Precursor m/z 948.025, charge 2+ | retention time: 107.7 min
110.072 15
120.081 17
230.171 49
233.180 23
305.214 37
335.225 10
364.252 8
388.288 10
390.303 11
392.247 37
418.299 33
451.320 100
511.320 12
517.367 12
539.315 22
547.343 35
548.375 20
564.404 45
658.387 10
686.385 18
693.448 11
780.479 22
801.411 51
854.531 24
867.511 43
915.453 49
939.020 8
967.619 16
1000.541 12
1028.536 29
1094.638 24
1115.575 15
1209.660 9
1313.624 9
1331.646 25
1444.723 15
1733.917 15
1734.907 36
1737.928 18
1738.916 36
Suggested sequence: [+304.2071]-SFFDNISSELK[+304.2071]
Confidence: confident, 99%
PTMs: a TMTpro tag on the N-terminus and a TMTpro tag on K11; Calculated monoisotopic mass: 1894.0333 Da; Intensity explained: 63%; Bond coverage: 10 of 10; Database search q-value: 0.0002; Organism: Homo sapiens; Precursor neutral mass: 1894.035 Da
Interpreted peaks: 451.320 y1, 801.411 b4, 915.453 b5, 564.404 y2, 867.511 y5, 305.214 tag ion, 392.247 b1, 1028.536 b6, 1331.646 b9, 1094.638 y7, 780.479 y4, 539.315 b2, 686.385 b3, 120.081 imm(F), 1115.575 b7, 1444.723 b10, 511.320 a2, 1000.541 a6, 693.448 y3, 658.387 a3, 1209.660 y8, 1313.624 b9-H2O, 364.252 a1, 939.020 precursor-H2O++

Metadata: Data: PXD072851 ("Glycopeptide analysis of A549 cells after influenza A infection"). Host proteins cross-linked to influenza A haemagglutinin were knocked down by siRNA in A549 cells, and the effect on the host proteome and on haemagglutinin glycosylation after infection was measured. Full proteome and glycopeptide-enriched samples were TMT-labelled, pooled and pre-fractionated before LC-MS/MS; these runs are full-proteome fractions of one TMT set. Conditions of this sample: organism: Homo sapiens; influenza A virus; strain: A549; material: cells; fraction: F13. The proteins were cleaved with trypsin. Peptides were fragmented with HCD.